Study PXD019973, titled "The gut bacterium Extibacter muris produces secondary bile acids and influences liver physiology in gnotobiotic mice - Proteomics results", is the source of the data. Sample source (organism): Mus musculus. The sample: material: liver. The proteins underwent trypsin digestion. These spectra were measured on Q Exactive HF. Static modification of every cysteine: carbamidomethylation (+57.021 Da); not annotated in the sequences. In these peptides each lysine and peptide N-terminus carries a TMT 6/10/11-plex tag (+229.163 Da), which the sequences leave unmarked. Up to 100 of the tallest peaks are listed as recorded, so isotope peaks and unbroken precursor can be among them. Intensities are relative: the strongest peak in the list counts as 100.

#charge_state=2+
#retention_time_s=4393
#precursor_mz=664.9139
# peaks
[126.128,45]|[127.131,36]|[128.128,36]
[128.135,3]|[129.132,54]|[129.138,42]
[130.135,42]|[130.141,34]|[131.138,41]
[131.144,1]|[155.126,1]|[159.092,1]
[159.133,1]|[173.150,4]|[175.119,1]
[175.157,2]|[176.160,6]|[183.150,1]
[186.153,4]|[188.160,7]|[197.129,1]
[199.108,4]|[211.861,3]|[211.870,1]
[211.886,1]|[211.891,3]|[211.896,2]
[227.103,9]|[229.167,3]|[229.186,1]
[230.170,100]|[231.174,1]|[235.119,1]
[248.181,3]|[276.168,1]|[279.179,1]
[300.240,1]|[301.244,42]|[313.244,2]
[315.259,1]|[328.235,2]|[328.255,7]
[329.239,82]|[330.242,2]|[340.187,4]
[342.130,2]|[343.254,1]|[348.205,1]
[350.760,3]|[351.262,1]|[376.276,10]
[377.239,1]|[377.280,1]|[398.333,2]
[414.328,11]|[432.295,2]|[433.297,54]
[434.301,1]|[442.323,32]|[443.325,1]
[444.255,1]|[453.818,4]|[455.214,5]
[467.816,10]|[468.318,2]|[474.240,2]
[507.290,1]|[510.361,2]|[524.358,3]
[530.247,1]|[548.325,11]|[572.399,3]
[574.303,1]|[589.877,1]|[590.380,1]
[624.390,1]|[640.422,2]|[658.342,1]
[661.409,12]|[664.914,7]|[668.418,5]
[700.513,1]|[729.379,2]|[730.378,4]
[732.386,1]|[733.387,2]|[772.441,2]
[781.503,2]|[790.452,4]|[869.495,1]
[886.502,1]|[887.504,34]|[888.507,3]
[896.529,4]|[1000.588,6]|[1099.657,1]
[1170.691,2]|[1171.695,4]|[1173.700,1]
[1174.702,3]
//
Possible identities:
  VIPELN[Deamidated]GK (secure)
Modified residues: deamidation on N6; Precursor mass error: +1.2 ppm; Intensity explained: 86%; Observed mass: 1327.813 Da; Residues whose order the peaks leave open: none
Fragment annotation: reporter = 126.128 | reporter = 127.131 | reporter = 128.128 | reporter = 128.135 | reporter = 129.132 | reporter = 129.138 | reporter = 130.135 | reporter = 130.141 | reporter = 131.138 | reporter = 131.144 | int PE-28 = 199.108 | int PE = 227.103 | tag ion = 230.170 | tag ion M+1 = 231.174 | a1 = 301.244 | b1 = 329.239 | b1 M+1 = 330.242 | int IPE = 340.187 | y1 = 376.276 | y1 M+1 = 377.280 | a2 = 414.328 | y2 = 433.297 | y2 M+1 = 434.301 | b2 = 442.323 | b2 M+1 = 443.325 | y6^2+ = 444.255 | int PELN[Deamidated] = 455.214 | y3 = 548.325 | a4 = 640.422 | y4 = 661.409 | prec^2+ = 664.914 | b4 = 668.418 | y5-18 = 772.441 | b5 = 781.503 | y5 = 790.452 | y6-18 = 869.495 | y6 = 887.504 | y6 M+1 = 888.507 | b6 = 896.529 | y7 = 1000.588